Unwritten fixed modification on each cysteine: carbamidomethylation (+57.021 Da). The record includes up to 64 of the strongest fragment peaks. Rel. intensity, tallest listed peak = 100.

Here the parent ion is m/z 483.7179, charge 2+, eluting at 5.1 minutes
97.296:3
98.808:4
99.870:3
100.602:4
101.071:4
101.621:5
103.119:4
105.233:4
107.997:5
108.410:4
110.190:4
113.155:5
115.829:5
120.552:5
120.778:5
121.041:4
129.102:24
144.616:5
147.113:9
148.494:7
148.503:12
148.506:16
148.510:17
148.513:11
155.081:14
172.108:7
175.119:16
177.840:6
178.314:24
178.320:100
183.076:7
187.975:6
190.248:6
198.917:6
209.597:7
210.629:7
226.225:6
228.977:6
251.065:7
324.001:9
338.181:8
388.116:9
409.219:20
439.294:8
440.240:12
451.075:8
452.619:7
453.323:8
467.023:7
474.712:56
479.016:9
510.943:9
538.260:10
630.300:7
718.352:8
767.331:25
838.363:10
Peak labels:
175.119	y1 +R
338.181	y2 +Y
409.219	y3 +A
538.260	y4 +E
767.331	y6 +DN
838.363	y7 +A
183.076	b2-NH3
101.071	a1
172.108	a2
474.712	p-H2O++
Peptide matches:
1. QADNEAYR | confident
Chemical formula: C39H59N13O16; Calculated monoisotopic mass: 965.4203 Da; Backbone bonds with an ion: 6 of 7; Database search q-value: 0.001; Measured neutral mass: 965.421 Da; Order not fixed by the main ion series: D3-N4

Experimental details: Experimental condition: organism: Homo sapiens; method: Orbitrap Fusion Lumos, trypsin digest, EThcD. enzyme=trypsin. MS/MS fragmentation: HCD.